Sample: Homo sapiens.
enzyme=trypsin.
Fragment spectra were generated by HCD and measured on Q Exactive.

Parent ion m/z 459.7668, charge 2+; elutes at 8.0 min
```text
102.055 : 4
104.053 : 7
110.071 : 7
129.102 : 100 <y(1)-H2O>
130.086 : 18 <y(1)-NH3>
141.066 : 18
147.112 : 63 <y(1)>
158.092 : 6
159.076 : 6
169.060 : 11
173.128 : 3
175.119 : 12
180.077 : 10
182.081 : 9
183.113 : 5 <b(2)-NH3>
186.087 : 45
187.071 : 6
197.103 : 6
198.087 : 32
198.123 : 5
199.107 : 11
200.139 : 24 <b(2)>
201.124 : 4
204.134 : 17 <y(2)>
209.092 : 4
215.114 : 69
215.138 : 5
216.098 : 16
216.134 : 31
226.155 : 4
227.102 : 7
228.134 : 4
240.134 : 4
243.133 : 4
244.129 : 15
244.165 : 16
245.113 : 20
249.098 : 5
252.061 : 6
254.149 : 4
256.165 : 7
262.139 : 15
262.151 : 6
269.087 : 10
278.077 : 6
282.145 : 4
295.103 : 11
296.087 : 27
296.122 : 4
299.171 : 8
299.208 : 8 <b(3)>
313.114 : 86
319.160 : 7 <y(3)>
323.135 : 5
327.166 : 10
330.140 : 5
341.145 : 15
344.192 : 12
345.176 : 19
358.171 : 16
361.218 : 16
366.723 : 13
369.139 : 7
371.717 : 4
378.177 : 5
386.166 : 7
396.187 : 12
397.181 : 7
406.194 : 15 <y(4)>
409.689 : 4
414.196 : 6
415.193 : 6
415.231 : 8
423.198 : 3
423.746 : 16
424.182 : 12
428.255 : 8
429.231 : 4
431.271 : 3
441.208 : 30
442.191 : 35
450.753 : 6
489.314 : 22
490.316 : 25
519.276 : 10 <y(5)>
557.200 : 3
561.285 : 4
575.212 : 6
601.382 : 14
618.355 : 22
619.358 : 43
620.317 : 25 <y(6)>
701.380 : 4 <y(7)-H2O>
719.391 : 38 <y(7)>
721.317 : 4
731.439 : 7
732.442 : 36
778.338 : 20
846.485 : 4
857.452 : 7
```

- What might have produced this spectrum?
  AKVTISDGK
P(correct): 99%

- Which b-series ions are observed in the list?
  b2 and b3.